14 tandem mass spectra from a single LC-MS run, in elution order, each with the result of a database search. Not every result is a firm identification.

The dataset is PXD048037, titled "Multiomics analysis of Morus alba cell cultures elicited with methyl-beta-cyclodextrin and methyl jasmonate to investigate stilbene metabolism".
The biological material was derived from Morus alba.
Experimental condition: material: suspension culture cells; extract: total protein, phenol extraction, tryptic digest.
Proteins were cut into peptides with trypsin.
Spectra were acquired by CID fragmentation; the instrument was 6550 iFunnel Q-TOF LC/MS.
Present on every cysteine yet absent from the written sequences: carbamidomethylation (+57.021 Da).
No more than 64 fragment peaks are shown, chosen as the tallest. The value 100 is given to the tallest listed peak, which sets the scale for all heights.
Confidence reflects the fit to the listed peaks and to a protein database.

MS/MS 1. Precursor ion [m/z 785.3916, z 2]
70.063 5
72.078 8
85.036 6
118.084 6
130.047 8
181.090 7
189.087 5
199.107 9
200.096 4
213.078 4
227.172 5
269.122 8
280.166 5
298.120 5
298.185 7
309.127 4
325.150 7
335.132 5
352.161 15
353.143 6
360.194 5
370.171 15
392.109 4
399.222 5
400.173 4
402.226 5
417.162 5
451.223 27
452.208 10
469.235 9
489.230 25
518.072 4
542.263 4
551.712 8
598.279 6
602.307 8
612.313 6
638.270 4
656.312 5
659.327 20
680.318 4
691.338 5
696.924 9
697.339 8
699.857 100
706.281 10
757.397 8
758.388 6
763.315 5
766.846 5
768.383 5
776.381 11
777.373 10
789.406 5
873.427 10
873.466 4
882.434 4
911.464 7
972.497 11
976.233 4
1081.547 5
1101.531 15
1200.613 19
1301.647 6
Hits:
- GNPTVEVDVGLSN(-nh3)GTK (prob. 0.70)
Labelled peaks: 699.86 = y14++, 451.22 = b5-H2O+, 489.23 = y5+, 659.33 = y7+, 1200.61 = y12+, 352.16 = b4-H2O+, 1101.53 = y11+, 370.17 = b4+, 972.50 = y10+, 776.38 = prec-H2O++, 873.43 = y9+, 452.21 = b5-NH3+, 469.24 = b5+, 199.11 = int PT, 602.31 = y6+, 72.08 = immonium V, 269.12 = b3+, 697.34 = b7+, 1301.65 = y13+, 598.28 = b6+, 758.39 = y8+, 353.14 = b4-NH3+, 691.34 = y14-NH3++, 1081.55 = b11+, 70.06 = immonium P, 680.32 = b7-NH3+, 542.26 = y11-H2O++

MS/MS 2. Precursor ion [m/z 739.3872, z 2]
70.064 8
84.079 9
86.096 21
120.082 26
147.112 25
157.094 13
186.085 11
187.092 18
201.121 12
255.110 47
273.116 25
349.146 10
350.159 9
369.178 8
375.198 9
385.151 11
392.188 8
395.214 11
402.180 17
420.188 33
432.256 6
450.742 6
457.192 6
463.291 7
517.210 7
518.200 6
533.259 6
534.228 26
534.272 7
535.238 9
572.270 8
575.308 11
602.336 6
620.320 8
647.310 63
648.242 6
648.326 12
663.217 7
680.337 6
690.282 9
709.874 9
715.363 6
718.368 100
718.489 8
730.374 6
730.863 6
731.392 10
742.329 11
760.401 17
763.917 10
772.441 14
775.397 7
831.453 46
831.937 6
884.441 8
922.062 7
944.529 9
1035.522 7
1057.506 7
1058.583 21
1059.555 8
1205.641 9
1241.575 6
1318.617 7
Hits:
- (carb)-AASFNIIPSSTGAAK (prob. 0.90)
Monoisotopic mass: 1476.7573 Da
Labelled peaks: 718.37 = y8+, 647.31 = b6+, 255.11 = b3-H2O+, 831.45 = y9+, 420.19 = b4+, 534.23 = b5+, 120.08 = immonium F, 273.12 = b3+, 147.11 = y1+, 86.10 = immonium L/I, 1058.58 = y11+, 402.18 = b4-H2O+, 760.40 = b7+, 201.12 = y2-NH3+, 186.09 = b2+, 349.15 = int SFN, 944.53 = y10+, 375.20 = int FNI, 1205.64 = y12+, 392.19 = a4+, 70.06 = immonium P, 517.21 = b5-NH3+, 730.86 = prec-NH3++, 730.37 = prec-H2O++

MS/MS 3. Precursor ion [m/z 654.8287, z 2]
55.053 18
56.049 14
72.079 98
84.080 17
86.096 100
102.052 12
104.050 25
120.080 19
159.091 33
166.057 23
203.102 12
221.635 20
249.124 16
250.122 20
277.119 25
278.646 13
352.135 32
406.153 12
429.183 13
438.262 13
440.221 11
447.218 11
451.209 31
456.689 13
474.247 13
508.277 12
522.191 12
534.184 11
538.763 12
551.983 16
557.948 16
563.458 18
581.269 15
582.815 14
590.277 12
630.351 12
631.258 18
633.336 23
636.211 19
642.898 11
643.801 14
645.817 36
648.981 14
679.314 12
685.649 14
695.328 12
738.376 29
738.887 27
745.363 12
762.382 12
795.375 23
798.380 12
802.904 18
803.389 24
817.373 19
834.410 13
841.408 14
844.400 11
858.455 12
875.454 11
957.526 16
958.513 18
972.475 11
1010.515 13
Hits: no peptide assigned

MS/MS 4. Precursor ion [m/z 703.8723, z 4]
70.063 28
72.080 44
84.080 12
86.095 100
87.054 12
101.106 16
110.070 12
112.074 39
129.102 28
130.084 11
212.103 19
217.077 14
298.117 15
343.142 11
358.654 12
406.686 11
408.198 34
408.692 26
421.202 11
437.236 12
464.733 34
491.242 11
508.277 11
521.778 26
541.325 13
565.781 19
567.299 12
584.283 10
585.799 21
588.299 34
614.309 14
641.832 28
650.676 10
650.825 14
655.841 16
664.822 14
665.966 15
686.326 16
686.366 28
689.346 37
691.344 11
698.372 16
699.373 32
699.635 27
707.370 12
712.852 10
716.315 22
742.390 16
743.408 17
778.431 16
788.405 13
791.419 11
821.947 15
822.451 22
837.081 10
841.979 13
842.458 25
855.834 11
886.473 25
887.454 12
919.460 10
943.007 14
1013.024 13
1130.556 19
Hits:
- (fo)-ALNDHHVLLEGTLLKPNMVTPGSEAK (prob. 0.80)
Labelled peaks: 86.10 = immonium L/I, 72.08 = immonium V, 689.35 = y7+, 464.73 = b8++, 588.30 = y6+, 408.20 = b7++, 699.37 = prec-H2O++++, 686.37 = y13++, 129.10 = y1-H2O+, 70.06 = immonium P, 886.47 = y17++, 716.32 = b6+, 822.45 = y16++ iso1, 585.80 = b10++, 212.10 = int PN, 565.78 = y11++, 1130.56 = y11+, 655.84 = b12-H2O++, 101.11 = immonium K, 742.39 = b20+++, 821.95 = y16++, 943.01 = y18++, 614.31 = b11++, 664.82 = b12++, 1013.02 = b18++, 788.41 = y8+, 841.98 = b15++, 87.05 = immonium N, 110.07 = immonium H, 358.65 = b6++, 84.08 = immonium K-NH3, 130.08 = y1-NH3+, 491.24 = y5+, 343.14 = int PNM, 712.85 = b13-NH3++, 919.46 = y9+

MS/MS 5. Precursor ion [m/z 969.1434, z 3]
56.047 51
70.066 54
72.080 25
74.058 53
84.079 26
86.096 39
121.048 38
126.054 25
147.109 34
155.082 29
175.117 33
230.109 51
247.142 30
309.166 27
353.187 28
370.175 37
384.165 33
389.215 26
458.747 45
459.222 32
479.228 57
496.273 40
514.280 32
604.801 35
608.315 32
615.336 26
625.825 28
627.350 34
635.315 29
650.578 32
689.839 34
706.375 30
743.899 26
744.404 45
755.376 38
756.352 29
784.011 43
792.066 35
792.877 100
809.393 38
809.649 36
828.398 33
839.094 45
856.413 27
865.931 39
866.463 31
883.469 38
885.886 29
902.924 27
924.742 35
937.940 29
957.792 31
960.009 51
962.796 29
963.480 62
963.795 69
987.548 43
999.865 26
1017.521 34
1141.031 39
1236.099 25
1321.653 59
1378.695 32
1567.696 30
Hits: none found

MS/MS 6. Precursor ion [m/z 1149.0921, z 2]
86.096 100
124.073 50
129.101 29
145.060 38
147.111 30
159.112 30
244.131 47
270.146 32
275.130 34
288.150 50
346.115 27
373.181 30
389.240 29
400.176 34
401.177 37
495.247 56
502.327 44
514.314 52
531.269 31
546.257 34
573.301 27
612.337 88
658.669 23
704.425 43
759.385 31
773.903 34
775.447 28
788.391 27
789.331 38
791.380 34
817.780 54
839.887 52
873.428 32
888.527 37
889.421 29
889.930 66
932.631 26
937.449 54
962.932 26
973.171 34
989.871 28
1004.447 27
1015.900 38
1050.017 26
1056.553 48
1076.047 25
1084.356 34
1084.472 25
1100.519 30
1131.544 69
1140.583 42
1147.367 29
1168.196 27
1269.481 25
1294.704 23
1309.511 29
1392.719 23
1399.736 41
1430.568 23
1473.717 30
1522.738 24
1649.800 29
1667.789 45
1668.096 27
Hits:
- SVGSSLVEEDKYDLATTLLEK (prob. 0.99)
Monoisotopic mass: 2296.1686 Da
Protein: Phosphoglycerate kinase (L484_003013, W9QWX1)
Labelled peaks: 86.10 = immonium L/I, 612.34 = b7-H2O+, 1131.54 = b11+, 889.93 = b17-NH3++, 244.13 = b3+, 502.33 = y4+, 704.43 = y6+, 1140.58 = prec-NH3++, 888.53 = y8+, 400.18 = b5-H2O+, 759.39 = b8+, 531.27 = b6+, 159.11 = a2+, 147.11 = y1+, 129.10 = y1-H2O+, 389.24 = y3+, 889.42 = b17-H2O++, 1649.80 = y14-H2O+, 775.45 = y7+, 788.39 = b15-H2O++, 1076.05 = b20++, 1522.74 = b14+, 1294.70 = y11+, 1392.72 = y12-NH3+

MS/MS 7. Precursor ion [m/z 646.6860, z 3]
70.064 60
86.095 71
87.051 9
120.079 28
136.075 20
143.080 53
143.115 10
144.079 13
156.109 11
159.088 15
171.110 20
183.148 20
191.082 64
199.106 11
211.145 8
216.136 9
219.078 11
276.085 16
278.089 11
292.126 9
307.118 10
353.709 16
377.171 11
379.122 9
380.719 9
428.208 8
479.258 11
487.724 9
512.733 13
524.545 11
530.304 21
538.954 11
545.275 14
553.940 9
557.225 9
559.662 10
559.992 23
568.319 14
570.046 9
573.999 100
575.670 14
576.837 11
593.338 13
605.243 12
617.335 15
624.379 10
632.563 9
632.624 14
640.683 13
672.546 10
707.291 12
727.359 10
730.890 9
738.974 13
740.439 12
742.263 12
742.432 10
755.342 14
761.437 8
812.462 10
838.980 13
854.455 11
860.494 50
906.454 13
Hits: unknown

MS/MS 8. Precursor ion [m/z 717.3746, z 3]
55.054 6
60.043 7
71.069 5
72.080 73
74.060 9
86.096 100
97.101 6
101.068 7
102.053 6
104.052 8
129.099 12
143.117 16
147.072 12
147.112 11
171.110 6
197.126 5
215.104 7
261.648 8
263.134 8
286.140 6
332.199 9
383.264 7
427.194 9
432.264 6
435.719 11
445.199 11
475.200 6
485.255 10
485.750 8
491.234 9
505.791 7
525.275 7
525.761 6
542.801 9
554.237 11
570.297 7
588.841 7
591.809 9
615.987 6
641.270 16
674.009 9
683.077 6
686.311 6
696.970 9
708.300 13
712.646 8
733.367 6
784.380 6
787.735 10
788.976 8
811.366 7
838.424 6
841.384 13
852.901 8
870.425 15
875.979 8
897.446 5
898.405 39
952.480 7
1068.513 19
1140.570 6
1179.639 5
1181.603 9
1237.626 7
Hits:
- LGK(carb)NGVEEVLGLGSLSDYEK (prob. 0.75)
- (carb)-LGKNGVEEVLGLGSLSDYEK (prob. 0.05)
Same sequence; the site is what is uncertain.
Labelled peaks under the best match: 86.10 = immonium L/I, 72.08 = immonium V, 898.41 = y8+, 1068.51 = y10+, 143.12 = a2+, 641.27 = y5+, 870.43 = b8+, 841.38 = y7+, 554.24 = y4+, 435.72 = b8++, 147.11 = y1+, 485.26 = b9++, 74.06 = y1++, 1181.60 = y11+, 570.30 = b11++, 383.26 = int VLGL, 60.04 = immonium S, 952.48 = b9-NH3+, 171.11 = b2+, 102.05 = immonium E, 286.14 = int GVE, 525.76 = y10-H2O++

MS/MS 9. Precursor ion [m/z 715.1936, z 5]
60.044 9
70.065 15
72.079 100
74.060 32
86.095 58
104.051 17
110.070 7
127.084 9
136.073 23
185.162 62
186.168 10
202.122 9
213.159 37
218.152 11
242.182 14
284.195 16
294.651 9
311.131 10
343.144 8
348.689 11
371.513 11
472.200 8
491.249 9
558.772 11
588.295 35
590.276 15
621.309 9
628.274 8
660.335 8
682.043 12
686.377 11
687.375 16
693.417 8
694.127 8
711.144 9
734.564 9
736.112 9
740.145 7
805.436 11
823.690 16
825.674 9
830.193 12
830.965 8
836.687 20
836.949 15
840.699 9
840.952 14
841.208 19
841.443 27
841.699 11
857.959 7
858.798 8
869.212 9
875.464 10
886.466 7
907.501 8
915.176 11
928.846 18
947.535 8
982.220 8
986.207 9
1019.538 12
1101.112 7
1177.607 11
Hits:
- VLAAVYK(carb)ALNDHHVLLEGTLLKPNMVTPGSEAK (prob. 0.35)
Labelled peaks: 72.08 = immonium V, 185.16 = a2+, 86.10 = immonium L/I, 213.16 = b2+, 588.30 = y6+, 74.06 = y1++, 136.07 = immonium Y, 928.85 = b25+++, 104.05 = immonium M, 284.20 = b3+, 70.07 = immonium P, 1177.61 = y22-NH3++, 686.38 = y13++, 218.15 = y2+, 60.04 = immonium S, 491.25 = y5+, 294.65 = y6++, 621.31 = y12-NH3++, 343.14 = int PNM, 886.47 = y17++, 1101.11 = b20++, 110.07 = immonium H

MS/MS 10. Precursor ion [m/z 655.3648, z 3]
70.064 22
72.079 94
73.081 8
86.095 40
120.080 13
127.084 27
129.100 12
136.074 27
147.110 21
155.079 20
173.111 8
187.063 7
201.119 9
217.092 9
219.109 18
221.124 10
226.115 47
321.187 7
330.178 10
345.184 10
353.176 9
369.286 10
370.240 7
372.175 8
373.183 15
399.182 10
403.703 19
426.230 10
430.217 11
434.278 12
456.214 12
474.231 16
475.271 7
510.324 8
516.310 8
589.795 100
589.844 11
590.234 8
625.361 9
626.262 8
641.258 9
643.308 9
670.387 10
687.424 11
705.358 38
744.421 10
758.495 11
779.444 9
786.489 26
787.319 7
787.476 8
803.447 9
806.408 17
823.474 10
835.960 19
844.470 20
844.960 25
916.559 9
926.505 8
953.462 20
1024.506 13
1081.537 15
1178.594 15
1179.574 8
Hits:
- K(carb)VVLFGVPGAFTPTCSLK (prob. 0.40)
Labelled peaks: 589.80 = y11++, 72.08 = immonium V, 86.10 = immonium L/I, 705.36 = y6+, 127.08 = b2-H2O++, 786.49 = b7+, 70.06 = immonium P, 155.08 = int PG, 953.46 = y8+, 403.70 = y7++, 806.41 = y7+, 474.23 = int PGAFT, 1178.59 = y11+, 1081.54 = y10+, 1024.51 = y9+, 120.08 = immonium F, 758.50 = a7+, 687.42 = b6+, 670.39 = b6-NH3+, 370.24 = b3+

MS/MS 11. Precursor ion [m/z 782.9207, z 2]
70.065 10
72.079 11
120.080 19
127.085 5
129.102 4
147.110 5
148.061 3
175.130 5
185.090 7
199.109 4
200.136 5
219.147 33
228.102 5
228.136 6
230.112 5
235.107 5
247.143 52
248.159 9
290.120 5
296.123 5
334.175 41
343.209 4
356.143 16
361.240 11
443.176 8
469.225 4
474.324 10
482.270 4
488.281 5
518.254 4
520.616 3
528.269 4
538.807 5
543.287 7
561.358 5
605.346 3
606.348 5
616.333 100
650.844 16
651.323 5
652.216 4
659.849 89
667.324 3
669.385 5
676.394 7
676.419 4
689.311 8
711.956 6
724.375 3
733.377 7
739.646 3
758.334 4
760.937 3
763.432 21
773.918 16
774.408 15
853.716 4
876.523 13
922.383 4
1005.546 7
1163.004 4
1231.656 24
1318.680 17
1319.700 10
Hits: not identified

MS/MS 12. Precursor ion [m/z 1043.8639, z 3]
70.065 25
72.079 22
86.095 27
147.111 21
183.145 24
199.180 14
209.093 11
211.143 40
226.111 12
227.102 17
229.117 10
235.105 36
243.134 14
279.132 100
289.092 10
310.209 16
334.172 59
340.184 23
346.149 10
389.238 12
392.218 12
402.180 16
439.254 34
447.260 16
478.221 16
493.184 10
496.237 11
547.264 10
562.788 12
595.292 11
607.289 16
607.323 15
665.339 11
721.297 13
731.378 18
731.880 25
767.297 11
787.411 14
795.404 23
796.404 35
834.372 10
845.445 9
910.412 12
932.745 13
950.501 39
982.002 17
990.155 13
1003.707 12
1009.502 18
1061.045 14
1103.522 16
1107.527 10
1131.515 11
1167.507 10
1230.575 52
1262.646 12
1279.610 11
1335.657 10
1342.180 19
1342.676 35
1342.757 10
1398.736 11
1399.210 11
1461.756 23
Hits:
- YAVICQ(-nh3)ENGLVPIVEPEILVDGPHDIEK (prob. 0.20)
- YAVICQEN(-nh3)GLVPIVEPEILVDGPHDIEK (prob. 0.20)
Same sequence; the site is what is uncertain.
Labelled peaks under the best match: 334.17 = b3+, 1230.58 = b11+, 950.50 = y17++, 235.11 = b2+, 1342.68 = y24++ iso1, 439.25 = int PIVE, 86.10 = immonium L/I, 70.07 = immonium P, 731.88 = y13++ iso1, 795.40 = y7+, 1461.76 = y13+, 340.18 = int PEI, 72.08 = immonium V, 147.11 = y1+, 1342.18 = y24++, 731.38 = y13++, 1009.50 = y9+, 447.26 = b4+, 1103.52 = a10+, 310.21 = int LVP, 607.29 = b5+, 910.41 = y8+, 389.24 = y3+, 496.24 = y9-H2O++, 1398.74 = y25++, 1131.52 = b10+, 845.45 = y15++

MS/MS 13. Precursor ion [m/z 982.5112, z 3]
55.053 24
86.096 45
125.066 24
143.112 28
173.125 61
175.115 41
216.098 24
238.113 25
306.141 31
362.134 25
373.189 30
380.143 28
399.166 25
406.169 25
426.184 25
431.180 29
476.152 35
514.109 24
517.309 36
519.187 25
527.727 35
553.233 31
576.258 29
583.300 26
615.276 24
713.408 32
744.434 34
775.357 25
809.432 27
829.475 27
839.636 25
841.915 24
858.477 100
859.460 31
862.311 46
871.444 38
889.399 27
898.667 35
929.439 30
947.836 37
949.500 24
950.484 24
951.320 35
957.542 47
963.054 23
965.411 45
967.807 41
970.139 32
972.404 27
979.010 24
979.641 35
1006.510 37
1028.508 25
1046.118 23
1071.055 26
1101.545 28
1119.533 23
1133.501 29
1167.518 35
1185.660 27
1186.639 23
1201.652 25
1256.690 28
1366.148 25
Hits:
- TNNTLSIIDSGIGMTK(carb)ADLVNNLGTIAR (prob. 0.35)
Labelled peaks: 858.48 = y8+, 957.54 = y9+, 86.10 = immonium L/I, 517.31 = y5+, 744.43 = y7+, 929.44 = b18-H2O++, 1256.69 = y12+, 1101.55 = b21++, 1185.66 = y11+, 1201.65 = y23++, 979.01 = y19-NH3++, 216.10 = b2+

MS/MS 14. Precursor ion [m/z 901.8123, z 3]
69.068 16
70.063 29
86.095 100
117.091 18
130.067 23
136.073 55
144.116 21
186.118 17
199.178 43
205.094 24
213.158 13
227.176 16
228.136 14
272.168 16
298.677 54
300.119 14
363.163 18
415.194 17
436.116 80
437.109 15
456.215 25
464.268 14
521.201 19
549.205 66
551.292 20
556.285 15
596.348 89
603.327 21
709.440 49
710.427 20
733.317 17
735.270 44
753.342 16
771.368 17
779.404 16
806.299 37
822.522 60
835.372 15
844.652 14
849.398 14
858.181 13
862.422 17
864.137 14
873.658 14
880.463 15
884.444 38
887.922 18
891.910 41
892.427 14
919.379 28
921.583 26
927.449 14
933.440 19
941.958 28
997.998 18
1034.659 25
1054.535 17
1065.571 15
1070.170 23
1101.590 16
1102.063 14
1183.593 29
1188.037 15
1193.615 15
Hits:
- GFLGQAQLEDALTGMDLVIIPAGVPR, carrying a sodium ion in place of a proton (+21.982 Da) at an undetermined site (prob. 0.40)
Labelled peaks: 86.10 = immonium L/I, 596.35 = y6+, 822.52 = y8+, 298.68 = y6++, 709.44 = y7+, 70.06 = immonium P, 921.58 = y9+, 1034.66 = y10+, 205.09 = b2+, 272.17 = y2+, 1193.62 = y23++, 880.46 = y17++, 556.29 = b6-H2O+, 1065.57 = y20++, 927.45 = b9-NH3+